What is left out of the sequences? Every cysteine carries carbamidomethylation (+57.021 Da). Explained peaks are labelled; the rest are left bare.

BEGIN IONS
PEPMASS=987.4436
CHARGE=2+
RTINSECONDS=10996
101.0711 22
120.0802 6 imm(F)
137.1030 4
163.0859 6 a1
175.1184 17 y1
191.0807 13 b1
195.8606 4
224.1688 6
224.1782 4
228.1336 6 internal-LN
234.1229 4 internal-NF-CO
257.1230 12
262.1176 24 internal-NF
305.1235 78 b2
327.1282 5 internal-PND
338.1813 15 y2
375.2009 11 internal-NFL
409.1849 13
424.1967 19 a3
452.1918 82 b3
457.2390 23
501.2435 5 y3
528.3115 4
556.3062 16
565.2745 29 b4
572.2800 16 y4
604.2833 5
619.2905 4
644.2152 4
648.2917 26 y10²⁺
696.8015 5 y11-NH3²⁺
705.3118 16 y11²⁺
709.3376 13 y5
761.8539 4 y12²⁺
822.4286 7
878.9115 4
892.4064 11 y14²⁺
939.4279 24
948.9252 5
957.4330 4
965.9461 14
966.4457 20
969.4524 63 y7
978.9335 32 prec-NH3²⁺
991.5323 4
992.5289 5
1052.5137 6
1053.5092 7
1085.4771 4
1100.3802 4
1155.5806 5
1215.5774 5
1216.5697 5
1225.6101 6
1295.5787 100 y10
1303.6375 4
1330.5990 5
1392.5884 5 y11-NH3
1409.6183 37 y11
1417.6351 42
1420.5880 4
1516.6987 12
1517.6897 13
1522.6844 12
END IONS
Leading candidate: (+43.01)-FNFLNPNDPYHAYYR
ID confidence: strong, 90%
Other candidates: none close
Modified residues: carbamylation on the N-terminus
Molecular formula: C93H120N24O25
Bonds covered: 11 of 14
Precursor neutral mass: 1972.873 Da
Order not shown by the fragments: P6-D8, P9-Y10

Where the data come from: Taxon: Homo sapiens. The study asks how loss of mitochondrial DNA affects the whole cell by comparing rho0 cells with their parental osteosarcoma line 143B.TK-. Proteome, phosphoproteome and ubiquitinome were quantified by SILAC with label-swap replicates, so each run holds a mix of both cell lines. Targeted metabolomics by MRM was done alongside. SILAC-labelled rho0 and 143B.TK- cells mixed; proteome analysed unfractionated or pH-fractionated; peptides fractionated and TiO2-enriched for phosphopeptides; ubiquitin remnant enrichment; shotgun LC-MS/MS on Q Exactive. Sample conditions: material: cells; strain: 143B.TK- and its rho0 derivative (mixed); method: SILAC labelling, Q Exactive; silac mix: rho0 cells versus parental 143B.TK- cells; fraction: pH 6. The digest was prepared with trypsin. The method of fragmentation was HCD.